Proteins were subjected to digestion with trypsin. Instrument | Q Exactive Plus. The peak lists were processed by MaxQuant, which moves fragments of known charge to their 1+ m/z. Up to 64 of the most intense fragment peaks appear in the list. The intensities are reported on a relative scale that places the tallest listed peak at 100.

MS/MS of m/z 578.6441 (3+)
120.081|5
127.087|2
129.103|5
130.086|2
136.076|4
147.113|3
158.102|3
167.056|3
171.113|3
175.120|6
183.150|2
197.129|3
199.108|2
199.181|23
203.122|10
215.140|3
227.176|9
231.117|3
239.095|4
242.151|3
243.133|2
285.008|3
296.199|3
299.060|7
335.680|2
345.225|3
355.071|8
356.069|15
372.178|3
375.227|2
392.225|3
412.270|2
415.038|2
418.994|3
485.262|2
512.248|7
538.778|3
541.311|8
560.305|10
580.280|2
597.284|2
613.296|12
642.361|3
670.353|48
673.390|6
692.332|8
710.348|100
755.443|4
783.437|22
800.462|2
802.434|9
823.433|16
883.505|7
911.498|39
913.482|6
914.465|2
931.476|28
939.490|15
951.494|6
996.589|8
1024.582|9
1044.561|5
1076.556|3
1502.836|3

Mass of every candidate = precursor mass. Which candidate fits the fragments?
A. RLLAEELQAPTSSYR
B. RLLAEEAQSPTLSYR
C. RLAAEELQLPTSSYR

(C)

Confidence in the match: 0.99
Fragment assignments: 710.348 (y6), 670.353 (b6), 911.498 (b8), 783.437 (b7), 823.433 (y7), 613.296 (y5), 1024.582 (b9), 692.332 (y6-H2O), 996.589 (a9), 541.311 (b5), 883.505 (a8), 512.248 (y4), 175.120 (y1), 951.494 (y8), 136.076 (imm Y), 755.443 (a7), 242.151 (internal-LQ), 215.140 (internal-EL-CO), 642.361 (a6), 392.225 (b7++), 171.113 (internal-PT-CO), 372.178 (internal-EEL), 335.680 (b6++), 243.133 (internal-EL), 127.087 (b2-NH3++), 412.270 (b4), 199.108 (internal-PT)